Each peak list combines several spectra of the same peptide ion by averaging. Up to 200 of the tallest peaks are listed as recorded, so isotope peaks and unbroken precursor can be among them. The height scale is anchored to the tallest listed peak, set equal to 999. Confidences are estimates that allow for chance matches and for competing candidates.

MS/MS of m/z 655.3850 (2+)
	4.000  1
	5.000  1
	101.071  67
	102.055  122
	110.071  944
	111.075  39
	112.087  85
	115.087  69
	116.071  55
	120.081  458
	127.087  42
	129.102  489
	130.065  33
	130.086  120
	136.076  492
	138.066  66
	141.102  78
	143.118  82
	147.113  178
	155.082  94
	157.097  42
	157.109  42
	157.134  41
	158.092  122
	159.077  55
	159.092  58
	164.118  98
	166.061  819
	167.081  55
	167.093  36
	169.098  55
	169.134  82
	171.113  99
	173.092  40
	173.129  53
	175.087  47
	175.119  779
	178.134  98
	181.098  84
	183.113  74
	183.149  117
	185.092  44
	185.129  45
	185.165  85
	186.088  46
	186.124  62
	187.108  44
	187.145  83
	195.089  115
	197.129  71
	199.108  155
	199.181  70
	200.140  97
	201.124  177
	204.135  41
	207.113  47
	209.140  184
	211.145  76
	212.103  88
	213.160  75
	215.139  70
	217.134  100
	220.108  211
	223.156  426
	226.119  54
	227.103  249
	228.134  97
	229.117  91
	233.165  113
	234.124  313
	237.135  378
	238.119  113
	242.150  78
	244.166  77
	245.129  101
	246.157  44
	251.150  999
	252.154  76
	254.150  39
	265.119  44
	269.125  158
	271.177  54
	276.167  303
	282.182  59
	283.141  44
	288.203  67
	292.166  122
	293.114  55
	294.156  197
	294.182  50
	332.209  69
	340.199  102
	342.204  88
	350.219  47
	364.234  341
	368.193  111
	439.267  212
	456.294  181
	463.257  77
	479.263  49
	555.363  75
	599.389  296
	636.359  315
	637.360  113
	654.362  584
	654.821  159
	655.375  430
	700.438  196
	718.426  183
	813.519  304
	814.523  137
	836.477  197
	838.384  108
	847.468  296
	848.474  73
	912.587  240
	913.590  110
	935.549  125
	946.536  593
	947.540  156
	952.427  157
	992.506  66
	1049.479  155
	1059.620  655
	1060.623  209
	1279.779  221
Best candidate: IHLVEYVPIAR (99%)
Cleavages seen: 8 of 10; From protein: Cell division protein FtsQ (ftsQ, P06136); Taxon: Escherichia coli
Labelled peaks: 102.055 is imm(E), 110.071 is imm(H), 111.075 is imm(H) iso1, 112.087 is imm(R-NH3), 136.076 is imm(Y), 157.109 is y1-H2O+, 158.092 is y1-NH3+, 175.119 is y1+, 223.156 is a2+, 246.157 is y2+, 251.150 is b2+, 252.154 is b2+ iso1, 282.182 is int(PIA), 342.204 is int(LVE), 350.219 is int(HLV), 364.234 is b3+, 439.267 is y4-NH3+, 456.294 is y4+, 479.263 is int(HLVE), 555.363 is y5+, 718.426 is y6+, 847.468 is y7+, 848.474 is y7+ iso1, 946.536 is y8+, 947.540 is y8+ iso1, 1059.620 is y9+, 1060.623 is y9+ iso1

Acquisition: Material from Escherichia coli was analysed. Note that fragmentation was by HCD.